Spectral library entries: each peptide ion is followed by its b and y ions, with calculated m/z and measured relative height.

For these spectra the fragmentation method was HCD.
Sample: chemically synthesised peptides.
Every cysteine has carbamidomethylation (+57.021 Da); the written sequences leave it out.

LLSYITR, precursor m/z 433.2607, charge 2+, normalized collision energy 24
-----
175.119 1.5 "y1"
227.175 23.0 "b2"
276.167 2.4 "y2"
276.661 0.3 "y4++"
314.207 2.7 "b3"
320.177 0.8 "y5++"
376.719 1.1 "y6++"
389.251 7.1 "y3"
477.271 0.3 "b4"
552.314 9.2 "y4"
590.355 0.1 "b5"
639.346 100.0 "y5"
752.430 10.6 "y6"
-----

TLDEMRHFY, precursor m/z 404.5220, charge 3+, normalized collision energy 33
-----
182.081 100.0 "y1"
215.139 13.0 "b2"
329.150 35.9 "y2"
377.179 9.5 "y5++"
441.700 12.3 "y6++"
442.208 7.8 "b7++"
466.208 22.8 "y3"
499.213 31.9 "y7++"
555.755 10.2 "y8++"
622.310 21.6 "y4"
753.350 41.6 "y5"
882.393 26.9 "y6"
883.409 11.1 "b7"
997.420 38.1 "y7"
-----

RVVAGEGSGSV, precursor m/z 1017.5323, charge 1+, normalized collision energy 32
-----
205.118 3.6 "y2"
256.177 10.8 "b2"
349.172 3.3 "y4"
355.245 13.1 "b3"
406.193 7.0 "y5"
426.282 14.0 "b4"
483.304 10.2 "b5"
592.257 7.7 "y7"
612.346 100.0 "b6"
663.294 12.3 "y8"
669.368 6.8 "b7"
756.400 8.8 "b8"
762.363 3.9 "y9"
813.421 7.1 "b9"
900.453 28.2 "b10"
-----

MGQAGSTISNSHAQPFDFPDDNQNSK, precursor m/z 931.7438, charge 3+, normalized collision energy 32
-----
147.113 3.7 "y1"
189.069 16.1 "b2"
234.145 12.4 "y2"
317.128 95.5 "b3"
348.188 18.0 "y3"
388.165 24.0 "b4"
459.202 14.0 "y8++"
476.246 4.4 "y4"
532.736 3.8 "y9++"
590.289 42.3 "y5"
685.810 3.6 "b14++"
705.316 37.0 "y6"
712.310 12.8 "y12++"
820.343 12.5 "y7"
880.387 11.8 "y15++"
917.396 100.0 "y8"
1024.441 17.8 "y18++"
1064.464 56.6 "y9"
1080.983 9.9 "y19++"
1131.506 22.3 "y20++"
1175.023 9.0 "y21++"
1179.491 21.1 "y10"
1203.533 31.6 "y22++"
1239.052 15.8 "y23++"
1326.560 10.8 "y11"
1370.612 10.5 "b14"
1423.612 59.2 "y12"
-----